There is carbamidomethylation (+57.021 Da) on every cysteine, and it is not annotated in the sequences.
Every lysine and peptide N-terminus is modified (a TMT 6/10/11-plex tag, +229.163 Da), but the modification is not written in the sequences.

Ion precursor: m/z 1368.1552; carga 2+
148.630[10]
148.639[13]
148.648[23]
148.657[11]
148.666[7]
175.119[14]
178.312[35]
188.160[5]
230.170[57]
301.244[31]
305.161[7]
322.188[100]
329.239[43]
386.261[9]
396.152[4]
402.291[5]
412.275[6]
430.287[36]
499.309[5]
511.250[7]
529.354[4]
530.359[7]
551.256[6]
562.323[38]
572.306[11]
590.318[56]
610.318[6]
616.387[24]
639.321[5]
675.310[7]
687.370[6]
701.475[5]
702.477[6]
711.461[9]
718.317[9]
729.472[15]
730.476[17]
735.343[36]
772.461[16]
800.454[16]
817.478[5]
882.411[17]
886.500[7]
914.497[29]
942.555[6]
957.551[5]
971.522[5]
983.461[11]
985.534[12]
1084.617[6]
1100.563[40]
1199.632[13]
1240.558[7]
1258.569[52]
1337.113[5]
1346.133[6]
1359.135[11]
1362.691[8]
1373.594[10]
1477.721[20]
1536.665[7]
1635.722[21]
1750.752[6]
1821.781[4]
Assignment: VTCPLNADVYDSSTTFPSGGDFR
Posterior probability: 0.90
Alternative assignments: nothing close
Mods: only the fixed ones
Calculated mass: 2734.2748 Da
Precursor error: +7.7 ppm
Bonds covered: 17 of 22
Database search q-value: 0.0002
Precursor neutral mass: 2734.296 Da
Order not fixed by the main ion series: S12-T14, P17-S18, G19-D21
Peak identities: 175.12: y1 | 322.19: y2 | 551.26: y5 | 735.34: y7 | 882.41: y8 | 983.46: y9 | 1258.57: y12 | 1373.59: y13 | 1536.67: y14 | 1635.72: y15 | 1750.75: y16 | 1821.78: y17 | 329.24: b1 | 430.29: b2 | 590.32: b3 | 687.37: b4 | 800.45: b5 | 914.50: b6 | 985.53: b7 | 1100.56: b8 | 1199.63: b9 | 1362.69: b10 | 1477.72: b11 | 305.16: y2-NH3 | 718.32: y7-NH3 | 1240.56: y12-H2O | 412.28: b2-H2O | 572.31: b3-H2O | 301.24: a1 | 402.29: a2 | 562.32: a3 | 772.46: a5 | 886.50: a6 | 1359.14: p-H2O++ | 511.25: PLNAD internal | 610.32: PLNADV internal | 230.17: intact tag

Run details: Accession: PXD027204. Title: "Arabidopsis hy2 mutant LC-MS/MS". Organism: Arabidopsis thaliana. Sample conditions: strain: Col-4; material: seedlings; genotype: wild type; medium: half-strength Murashige and Skoog, 1% sucrose, agar; fraction: 5. Peptides were produced with trypsin as the protease. Instrument: Orbitrap Fusion Lumos, HCD.